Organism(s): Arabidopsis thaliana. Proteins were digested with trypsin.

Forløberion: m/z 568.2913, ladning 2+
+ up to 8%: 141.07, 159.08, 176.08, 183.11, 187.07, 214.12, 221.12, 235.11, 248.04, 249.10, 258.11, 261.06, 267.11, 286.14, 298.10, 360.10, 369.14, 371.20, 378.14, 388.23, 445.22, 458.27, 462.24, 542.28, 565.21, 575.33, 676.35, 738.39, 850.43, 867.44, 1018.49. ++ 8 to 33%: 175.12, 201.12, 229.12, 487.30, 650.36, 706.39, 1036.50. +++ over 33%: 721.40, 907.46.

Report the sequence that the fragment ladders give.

Precursor m/z 568.2913 at 2+ works out to 1134.568 Da neutral mass.

Take water plus a proton (19.018) as the start and read the y series from the C-terminus:
y1 175.12: +156.10 = R
y3 388.23: +213.11 = a gap that could be G + R, or N + V
y4 487.30: +99.07 = V
y5 650.36: +163.06 = Y
y6 721.40: +71.04 = A
y7 850.43: +129.03 = E
y8 907.46: +57.03 = G
y9 1036.50: +129.04 = E
Final y -> MH+: 99.08 = V

We read the b series from the N-terminus, starting from a proton (1.007):
b2 229.12: +228.11 = a gap that could be D + L/I, or E + V, or M + P
b3 286.14: +57.02 = G

That gives VEGEAYV<213.11>R; these steps do not settle the rest.

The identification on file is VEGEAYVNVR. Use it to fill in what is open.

Gap 213.11 -> NV (213.111)
The peptide's calculated mass is 1134.567 Da.

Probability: 0.99
Identified fragments: y1 at 175.12 | y3 at 388.23 | y4 at 487.30 | y5 at 650.36 | y6 at 721.40 | y7 at 850.43 | y8 at 907.46 | y9 at 1036.50 | b2 at 229.12 | b3 at 286.14 | y3-NH3 at 371.20 | y9-H2O at 1018.49 | a2 at 201.12 | internal EG-CO at 159.08 | internal EG at 187.07 | internal VN at 214.12 | internal AY at 235.11 | internal GEA at 258.11